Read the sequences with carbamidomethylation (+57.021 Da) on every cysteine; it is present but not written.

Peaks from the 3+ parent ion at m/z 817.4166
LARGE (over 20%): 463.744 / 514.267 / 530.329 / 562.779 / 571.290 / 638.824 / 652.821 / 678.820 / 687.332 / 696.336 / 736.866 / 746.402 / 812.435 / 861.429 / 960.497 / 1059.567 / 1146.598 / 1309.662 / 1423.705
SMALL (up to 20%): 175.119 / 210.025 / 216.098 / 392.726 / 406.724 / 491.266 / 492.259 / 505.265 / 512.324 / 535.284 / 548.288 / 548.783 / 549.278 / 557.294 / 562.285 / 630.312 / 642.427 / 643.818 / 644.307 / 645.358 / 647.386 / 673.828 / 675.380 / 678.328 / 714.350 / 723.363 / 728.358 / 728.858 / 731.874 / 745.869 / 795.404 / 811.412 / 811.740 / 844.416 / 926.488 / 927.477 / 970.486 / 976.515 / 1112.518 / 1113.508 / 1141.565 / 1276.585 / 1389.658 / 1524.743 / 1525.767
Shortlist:
1. LLREYHNTNYSVVDTDLIER - 99%
Elemental formula: C107H168N30O36
Calculated mass: 2449.2238 Da
Mass error: +1.7 ppm
Matched intensity: 80%
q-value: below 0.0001
From protein: L-ornithine N(5)-monooxygenase (pvdA, Q51548)
Organism: Pseudomonas aeruginosa
Order not fixed by the main ion series: L1-Y5, L17-E19
Interpreted peaks: 175.119 y1, 530.329 y4, 645.358 y5, 746.402 y6, 861.429 y7, 960.497 y8, 1059.567 y9, 1146.598 y10, 1309.662 y11, 1423.705 y12, 1524.743 y13, 675.380 b5, 812.435 b6, 406.724 b6^2, 926.488 b7, 463.744 b7^2, 514.267 b8^2, 1141.565 b9, 571.290 b9^2, 652.821 b10^2, 696.336 b11^2, 745.869 b12^2, 795.404 b13^2, 505.265 b8-H2O^2, 562.285 b9-H2O^2, 562.779 b9-NH3^2, 643.818 b10-H2O^2, 644.307 b10-NH3^2, 687.332 b11-H2O^2, 736.866 b12-H2O^2, 647.386 a5, 811.412 parent-H2O^3, 811.740 parent-NH3^3, 216.098 internal-NT

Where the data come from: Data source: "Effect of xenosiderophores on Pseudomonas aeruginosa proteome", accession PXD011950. The material is from Pseudomonas aeruginosa PAO1. Sample details: strain: PAO1; material: cell lysate; medium: iron-starvation medium. The protease here was trypsin. Instrument used: Q Exactive.